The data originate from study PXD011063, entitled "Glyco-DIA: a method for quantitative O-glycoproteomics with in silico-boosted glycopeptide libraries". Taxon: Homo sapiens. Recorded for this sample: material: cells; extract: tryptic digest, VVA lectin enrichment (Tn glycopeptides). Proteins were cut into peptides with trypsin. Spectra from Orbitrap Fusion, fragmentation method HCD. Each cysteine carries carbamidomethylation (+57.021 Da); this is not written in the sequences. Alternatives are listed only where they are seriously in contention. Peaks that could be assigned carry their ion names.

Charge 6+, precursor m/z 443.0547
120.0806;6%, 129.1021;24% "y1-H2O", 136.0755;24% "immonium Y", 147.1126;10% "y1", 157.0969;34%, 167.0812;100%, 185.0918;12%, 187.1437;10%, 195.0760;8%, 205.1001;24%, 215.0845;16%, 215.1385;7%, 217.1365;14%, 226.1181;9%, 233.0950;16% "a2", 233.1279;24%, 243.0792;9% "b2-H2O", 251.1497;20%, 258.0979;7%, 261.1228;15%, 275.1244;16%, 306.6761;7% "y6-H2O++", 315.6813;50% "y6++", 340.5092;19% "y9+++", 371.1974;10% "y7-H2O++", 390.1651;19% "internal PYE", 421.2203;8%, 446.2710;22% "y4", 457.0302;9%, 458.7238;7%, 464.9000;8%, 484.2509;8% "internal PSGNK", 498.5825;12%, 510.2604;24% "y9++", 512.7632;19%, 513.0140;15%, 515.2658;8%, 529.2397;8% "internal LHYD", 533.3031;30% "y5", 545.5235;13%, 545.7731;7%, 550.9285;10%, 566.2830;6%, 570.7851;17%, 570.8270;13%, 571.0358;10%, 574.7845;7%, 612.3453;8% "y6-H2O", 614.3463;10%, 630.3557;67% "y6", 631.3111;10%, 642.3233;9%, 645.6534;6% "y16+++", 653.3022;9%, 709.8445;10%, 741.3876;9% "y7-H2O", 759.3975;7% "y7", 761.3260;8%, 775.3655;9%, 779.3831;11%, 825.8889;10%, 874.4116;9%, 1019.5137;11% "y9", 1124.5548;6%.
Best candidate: EMITMLHYDLLHHPYEPSGNKK
Confidence: 90%
Modifications: none | Elemental formula: C119H181N31O34S2 | Theoretical neutral mass: 2652.2829 Da | Precursor mass error: +0.6 ppm | Intensity explained: 40% | Bond coverage: 7 of 21 | Protein: Cell division cycle 5-like protein (CDC5L, Q99459) | Protein positions: 578-599 | Organism: Homo sapiens | Precursor neutral mass: 2652.285 Da